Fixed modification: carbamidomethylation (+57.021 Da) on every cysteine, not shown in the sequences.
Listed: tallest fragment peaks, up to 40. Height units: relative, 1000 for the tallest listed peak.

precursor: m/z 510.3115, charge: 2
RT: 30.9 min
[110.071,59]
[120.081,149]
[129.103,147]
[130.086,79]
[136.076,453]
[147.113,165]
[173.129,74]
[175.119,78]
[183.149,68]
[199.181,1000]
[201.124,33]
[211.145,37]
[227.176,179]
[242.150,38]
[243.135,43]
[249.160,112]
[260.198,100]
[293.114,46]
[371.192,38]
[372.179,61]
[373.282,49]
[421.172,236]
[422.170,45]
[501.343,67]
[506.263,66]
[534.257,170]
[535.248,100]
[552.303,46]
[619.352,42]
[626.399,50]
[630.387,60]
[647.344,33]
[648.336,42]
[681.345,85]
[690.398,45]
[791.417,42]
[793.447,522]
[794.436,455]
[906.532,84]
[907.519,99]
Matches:
  LIYEQLIK (99%)
PTMs: none
Intensity explained: 65%
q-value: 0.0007
Stretches of unproven order: none
Fragment ions:
  129.10 y1-H2O+
  130.09 y1-NH3+
  136.08 imm Y
  147.11 y1+
  199.18 a2+
  227.18 b2+
  242.15 internal-QL
  260.20 y2+
  293.11 internal-YE
  371.19 internal-EQL
  373.28 y3+
  421.17 internal-YEQ
  501.34 y4+
  534.26 internal-IYEQ
  630.39 y5+
  647.34 b5+
  793.45 y6+
  906.53 y7+

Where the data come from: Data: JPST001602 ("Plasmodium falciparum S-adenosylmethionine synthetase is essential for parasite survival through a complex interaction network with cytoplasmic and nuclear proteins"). The sample: organism: Plasmodium falciparum; strain: NF54; extract: streptavidin pull-down of biotinylated proteins; method: nanoLC-MS/MS Orbitrap Exploris 480 DDA positive mode. The proteins were cleaved with trypsin. Fragmentation mode: HCD.